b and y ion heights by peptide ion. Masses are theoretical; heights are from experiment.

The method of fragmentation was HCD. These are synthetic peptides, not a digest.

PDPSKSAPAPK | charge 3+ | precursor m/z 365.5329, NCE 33
147.113:160 <y1>
206.631:160 <y4^2>
213.087:460 <b2>
244.166:999 <y2>
310.140:20 <b3>
315.203:120 <y3>
342.172:30 <b7^2>
349.713:20 <y7^2>
393.229:30 <y8^2>
397.172:30 <b4>
412.255:330 <y4>
441.756:130 <y9^2>
483.293:90 <y5>
499.269:10 <y10^2>
525.267:20 <b5>
570.325:210 <y6>
683.336:20 <b7>
698.420:70 <y7>
785.452:130 <y8>

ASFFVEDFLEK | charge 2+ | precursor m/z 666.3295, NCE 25
147.113:80 <y1>
159.076:130 <b2>
276.155:100 <y2>
306.145:320 <b3>
389.239:70 <y3>
440.227:20 <y7^2>
453.213:230 <b4>
513.761:100 <y8^2>
536.308:90 <y4>
552.282:90 <b5>
587.295:370 <y9^2>
630.811:20 <y10^2>
651.335:190 <y5>
681.324:20 <b6>
780.377:799 <y6>
796.351:10 <b7>
879.446:999 <y7>
943.420:10 <b8>
1026.514:679 <y8>
1173.583:130 <y9>
1260.615:20 <y10>

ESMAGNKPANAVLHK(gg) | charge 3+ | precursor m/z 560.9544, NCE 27
217.082:160 <b2>
261.156:90 <y1>
305.687:20 <y4^2>
341.206:20 <y5^2>
348.122:40 <b3>
398.215:130 <y2>
419.159:20 <b4>
482.272:70 <y8^2>
511.299:150 <y3>
546.320:120 <y9^2>
603.341:170 <y10^2>
610.367:150 <y4>
631.852:869 <y11^2>
667.370:999 <y12^2>
681.404:70 <y5>
710.854:50 <b14^2>
732.891:350 <y13^2>
776.407:80 <y14^2>
795.447:80 <y6>
866.484:30 <y7>
963.537:300 <y8>

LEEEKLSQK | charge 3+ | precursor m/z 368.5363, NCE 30
147.113:480 <y1>
243.134:470 <b2>
302.195:200 <y5^2>
366.716:110 <y6^2>
372.177:140 <b3>
431.237:170 <y7^2>
475.287:120 <y4>
495.759:260 <y8^2>
501.219:90 <b4>
603.382:999 <y5>
732.425:709 <y6>
861.468:120 <y7>

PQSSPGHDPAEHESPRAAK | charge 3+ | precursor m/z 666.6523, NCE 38
147.113:30 <y1>
226.119:609 <b2>
313.151:160 <b3>
346.162:20 <b7^2>
400.183:80 <b4>
403.675:120 <b8^2>
448.241:230 <y8^2>
512.762:40 <y9^2>
542.341:250 <y5>
548.281:90 <y10^2>
596.807:639 <y11^2>
629.373:569 <y6>
654.321:100 <y12^2>
722.850:150 <y13^2>
751.361:40 <y14^2>
758.416:450 <y7>
799.887:440 <y15^2>
806.343:190 <b8>
843.403:120 <y16^2>
886.919:210 <y17^2>
895.474:539 <y8>
1024.517:190 <y9>
1095.554:90 <y10>
1192.607:999 <y11>
1307.634:80 <y12>

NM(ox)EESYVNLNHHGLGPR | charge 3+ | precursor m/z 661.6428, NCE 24
262.086:380 <b2>
387.212:20 <y7^2>
391.128:90 <b3>
444.233:40 <y8^2>
499.299:40 <y5>
500.775:20 <y9^2>
520.171:70 <b4>
557.797:100 <y10^2>
607.331:140 <y11^2>
636.358:60 <y6>
688.863:120 <y12^2>
732.379:370 <y13^2>
742.815:10 <b12^2>
770.266:10 <b6>
773.417:20 <y7>
796.900:480 <y14^2>
861.421:999 <y15^2>
869.335:10 <b7>
887.459:40 <y8>
934.939:30 <y16^2>

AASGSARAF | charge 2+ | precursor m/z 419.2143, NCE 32
143.081:390 <b2>
166.086:50 <y1>
230.114:30 <b3>
237.123:20 <y2>
393.224:50 <y3>
464.262:200 <y4>
551.294:340 <y5>
601.305:30 <b7>
608.315:539 <y6>
695.347:999 <y7>
766.384:120 <y8>

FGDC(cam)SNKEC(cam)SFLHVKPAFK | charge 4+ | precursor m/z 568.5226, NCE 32
147.113:320 <y1>
205.097:160 <b2>
294.181:130 <y2>
320.124:70 <b3>
413.750:150 <y7^2>
462.271:260 <y4>
470.292:60 <y8^2>
543.827:40 <y9^2>
568.968:100 <y14^3>
590.366:130 <y5>
597.979:90 <y15^3>
651.322:280 <y16^3>
667.358:140 <y11^2>
689.434:210 <y6>
689.664:270 <y17^3>
708.672:999 <y18^3>
708.992:909 <b18^3>
731.879:190 <y12^2>
795.927:90 <y13^2>
896.464:60 <y15^2>
989.451:40 <b17^2>

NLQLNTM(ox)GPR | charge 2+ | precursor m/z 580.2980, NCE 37
175.119:128 <y1>
228.134:701 <b2>
272.172:149 <y2>
289.142:21 <y5^2>
329.193:553 <y3>
356.193:808 <b3>
476.229:213 <y4>
577.276:361 <y5>
691.319:978 <y6>
804.403:999 <y7>
932.462:680 <y8>

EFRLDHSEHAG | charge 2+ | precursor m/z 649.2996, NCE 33
284.135:679 <y3>
413.178:100 <y4>
433.219:90 <b3>
443.214:110 <b7^2>
507.736:150 <b8^2>
546.303:110 <b4>
576.265:889 <b9^2>
584.778:280 <y10^2>
611.784:390 <b10^2>
637.269:180 <y6>
661.330:639 <b5>
798.389:240 <b6>
885.421:170 <b7>
1014.464:999 <b8>

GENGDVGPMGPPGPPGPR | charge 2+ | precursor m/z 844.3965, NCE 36
175.119:30 <y1>
187.071:90 <b2>
272.172:20 <y2>
301.114:20 <b3>
358.136:40 <b4>
426.246:20 <y4>
523.299:120 <y5>
530.274:40 <y11^2>
558.785:20 <y12^2>
572.231:30 <b6>
580.320:40 <y6>
677.373:150 <y7>
774.426:390 <y8>
831.447:450 <y9>
962.488:90 <y10>
1059.540:569 <y11>
1116.562:999 <y12>
1215.630:190 <y13>
1330.657:60 <y14>
1387.679:30 <y15>